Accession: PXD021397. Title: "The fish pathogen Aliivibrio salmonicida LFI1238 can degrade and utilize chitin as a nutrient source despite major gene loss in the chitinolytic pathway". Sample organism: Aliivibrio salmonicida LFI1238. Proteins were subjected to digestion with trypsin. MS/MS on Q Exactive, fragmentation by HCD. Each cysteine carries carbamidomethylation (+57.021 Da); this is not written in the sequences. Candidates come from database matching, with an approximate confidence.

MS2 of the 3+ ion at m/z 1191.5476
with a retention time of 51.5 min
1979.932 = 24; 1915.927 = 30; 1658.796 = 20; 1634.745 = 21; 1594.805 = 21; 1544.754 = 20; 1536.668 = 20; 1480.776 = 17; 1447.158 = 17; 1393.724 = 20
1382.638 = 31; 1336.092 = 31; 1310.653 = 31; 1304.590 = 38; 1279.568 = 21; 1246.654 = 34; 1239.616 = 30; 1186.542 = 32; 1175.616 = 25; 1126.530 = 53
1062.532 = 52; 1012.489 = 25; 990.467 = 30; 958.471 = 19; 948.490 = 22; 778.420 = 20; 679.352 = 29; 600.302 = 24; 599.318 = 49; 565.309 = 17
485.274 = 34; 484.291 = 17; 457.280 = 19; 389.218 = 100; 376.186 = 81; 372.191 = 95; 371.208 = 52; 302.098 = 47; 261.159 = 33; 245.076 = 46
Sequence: QIFLDEGVNADEFDGTYNSFAINSM(+15.99)VNRFDK (confidence 90%)
Monoisotopic mass: 3571.6202 Da | Error: +0.2 ppm | Share of listed intensity explained: 84% | Protein: Thiol:disulfide interchange protein (dsbA, B6ENZ4) | Order not shown by the fragments: Q1-F3, L4-V8, N9-D14, G15-Y17, S19-F20, S24-M25, R28-K31
Peak annotations: 389.218 -> b3; 372.191 -> b3-NH3; 376.186 -> int(FLD); 1126.530 -> y9; 371.208 -> b3-H2O; 1062.532 -> y9-CH4SO; 599.318 -> b5-H2O; 302.098 -> int(DEG); 245.076 -> int(DE); 1246.654 -> y11-CH4SO; 485.274 -> b4-NH3; 261.159 -> int(IF); 1310.653 -> y11; 1336.092 -> y23 2+; 1239.616 -> y10; 990.467 -> y17 2+; 1915.927 -> y17-CH4SO; 679.352 -> y5; 1175.616 -> y10-CH4SO; 1012.489 -> y8; 1979.932 -> y17; 600.302 -> b5-NH3; 948.490 -> y8-CH4SO; 1594.805 -> y14-CH4SO; 1393.724 -> y12-CH4SO; 1658.796 -> y14; 1544.754 -> y13; 778.420 -> y6; 958.471 -> y17-CH4SO 2+; 484.291 -> b4-H2O; 565.309 -> y4